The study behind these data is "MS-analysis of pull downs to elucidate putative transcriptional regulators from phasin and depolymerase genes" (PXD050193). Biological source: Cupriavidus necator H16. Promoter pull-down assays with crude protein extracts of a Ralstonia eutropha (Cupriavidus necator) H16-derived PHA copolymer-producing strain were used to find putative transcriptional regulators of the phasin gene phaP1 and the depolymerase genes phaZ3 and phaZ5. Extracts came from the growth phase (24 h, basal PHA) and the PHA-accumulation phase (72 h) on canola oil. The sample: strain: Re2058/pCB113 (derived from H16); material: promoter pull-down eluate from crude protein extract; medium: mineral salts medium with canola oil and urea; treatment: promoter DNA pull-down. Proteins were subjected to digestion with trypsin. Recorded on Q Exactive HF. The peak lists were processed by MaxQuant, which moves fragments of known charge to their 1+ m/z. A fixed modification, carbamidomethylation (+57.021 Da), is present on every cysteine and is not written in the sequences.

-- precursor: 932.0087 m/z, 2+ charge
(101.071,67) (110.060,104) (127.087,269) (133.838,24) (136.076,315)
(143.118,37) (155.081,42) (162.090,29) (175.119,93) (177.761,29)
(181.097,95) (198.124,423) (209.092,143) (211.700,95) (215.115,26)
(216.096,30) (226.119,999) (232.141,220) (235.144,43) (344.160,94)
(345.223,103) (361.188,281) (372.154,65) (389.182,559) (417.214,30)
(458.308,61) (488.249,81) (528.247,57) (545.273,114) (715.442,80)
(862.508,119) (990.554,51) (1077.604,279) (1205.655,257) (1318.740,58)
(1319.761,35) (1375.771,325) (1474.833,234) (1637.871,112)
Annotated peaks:
175.119,y_1
232.141,y_2
345.223,y_3
458.308,y_4
715.442,y_7
862.508,y_8
990.554,y_9
1077.604,y_10
1205.655,y_11
1318.740,y_12
1375.771,y_13
1474.833,y_14
1637.871,y_15
155.081,b_1
226.119,b_2
389.182,b_3
488.249,b_4
545.273,b_5
215.115,y_2-NH3
209.092,b_2-NH3
372.154,b_3-NH3
528.247,b_5-NH3
127.087,a_1
198.124,a_2
361.188,a_3
216.096,int(QS)
101.071,imm Q
136.076,imm Y
Assignment: [Delta:H(2)C(2)]-QAYVGLQSQFGSLLLGR
How sure: 85%
Monoisotopic mass: 1862.0050 Da | Mass error: -1.2 ppm | Bonds covered: 14 of 16 | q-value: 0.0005 | Protein match: Porin (H16_A3402, Q0K6A1) | Position in protein: 122-138 | Observed mass: 1862.003 Da